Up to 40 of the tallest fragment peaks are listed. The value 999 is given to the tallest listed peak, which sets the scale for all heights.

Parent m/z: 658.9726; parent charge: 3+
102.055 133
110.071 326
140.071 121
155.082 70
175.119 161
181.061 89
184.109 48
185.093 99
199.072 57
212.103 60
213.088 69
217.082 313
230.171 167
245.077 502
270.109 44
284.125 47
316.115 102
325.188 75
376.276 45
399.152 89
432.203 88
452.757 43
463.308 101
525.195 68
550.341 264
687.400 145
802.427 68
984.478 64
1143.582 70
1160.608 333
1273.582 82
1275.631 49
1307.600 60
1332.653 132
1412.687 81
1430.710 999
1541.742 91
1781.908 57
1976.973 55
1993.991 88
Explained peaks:
102.055,imm E
175.119,y1
217.082,a2
230.171,tag ion
245.077,b2
270.109,int PGD
284.125,int EPG
316.115,b3
399.152,b4-H2O
432.203,y3
1143.582,y7-NH3
1160.608,y7
1275.631,y8
1332.653,y9
1412.687,y10-NH3
Call: DEATEPGDQENK(tmt)PC(cam)R (99%)
Modifications: a TMT 6/10/11-plex tag on K12 and carbamidomethylation on C14
Precursor error: +0.4 ppm
Explained intensity: 42%
Bonds covered: 7 of 14
Measured neutral mass: 1973.896 Da
Stretches of unproven order: D1-E2, T4-P6, Q9-K12, P13-C14

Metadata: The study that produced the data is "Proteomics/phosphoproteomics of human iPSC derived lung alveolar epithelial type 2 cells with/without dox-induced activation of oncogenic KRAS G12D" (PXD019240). The sample was sourced from Homo sapiens. Recorded for this sample: strain: iPSC line with NKX2-1 GFP and SFTPC tdTomato reporters; material: iPSC-derived alveolar epithelial type 2 cells; genotype: doxycycline-inducible KRAS G12D in AAVS1; extract: whole proteome; tmt mix: doxycycline vs vehicle. Digestion protease: trypsin. Acquisition was done on Q Exactive HF-X. These are deconvoluted peaks, so an ion of higher charge, the precursor included, can appear at its 1+ m/z.